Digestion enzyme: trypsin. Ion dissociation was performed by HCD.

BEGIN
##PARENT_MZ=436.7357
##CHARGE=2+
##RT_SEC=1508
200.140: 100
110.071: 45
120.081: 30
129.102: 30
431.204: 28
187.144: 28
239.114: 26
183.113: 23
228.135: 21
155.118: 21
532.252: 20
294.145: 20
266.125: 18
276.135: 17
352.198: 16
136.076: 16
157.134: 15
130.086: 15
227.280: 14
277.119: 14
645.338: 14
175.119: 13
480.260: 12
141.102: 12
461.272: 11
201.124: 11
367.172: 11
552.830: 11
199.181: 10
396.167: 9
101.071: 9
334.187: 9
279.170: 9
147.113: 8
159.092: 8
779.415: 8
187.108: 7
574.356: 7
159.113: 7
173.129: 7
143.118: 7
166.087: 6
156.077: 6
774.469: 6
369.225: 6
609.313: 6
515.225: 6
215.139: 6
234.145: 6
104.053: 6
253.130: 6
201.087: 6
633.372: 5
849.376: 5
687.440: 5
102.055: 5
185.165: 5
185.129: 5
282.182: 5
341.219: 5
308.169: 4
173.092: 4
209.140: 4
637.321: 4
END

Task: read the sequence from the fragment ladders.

For the precursor at m/z 436.7357 in charge state 2+, the neutral mass is 871.457 Da.

With water plus a proton (19.018) as the starting point, the y ladder from the C-terminus reads:
y1 166.087: +147.069 = F
y2 294.145: +128.058 = Q
y3 431.204: +137.059 = H
y4 532.252: +101.048 = T
y5 645.338: +113.086 = L/I
Spacing between the final y ion and MH+: 227.13 = a gap consistent with A + R, or L/I + N, or Q + V

Here is the b series, read from the N-terminus and starting from a proton (1.007):
b2 228.135: +227.128 = a gap consistent with A + R, or L/I + N, or Q + V
b3 341.219: +113.084 = L/I

Partial sequence: [gap 227.128]LTHQF. L stands for leucine or isoleucine, which have the same mass.

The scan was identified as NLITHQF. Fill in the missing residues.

227.128 = NL (calculated 227.127)
Peptide mass: 871.455 Da (calculated).

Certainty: confident
Assigned peaks:
- 101.071: immonium Q
- 110.071: immonium H
- 120.081: immonium F
- 166.087: y(1)
- 200.140: a(2)
- 228.135: b(2)
- 276.135: y(2)-18
- 277.119: y(2)-17
- 294.145: y(2)
- 334.187: int ITH-18
- 341.219: b(3)
- 352.198: int ITH
- 367.172: int THQ
- 431.204: y(3)
- 480.260: int ITHQ
- 515.225: y(4)-17
- 532.252: y(4)
- 645.338: y(5)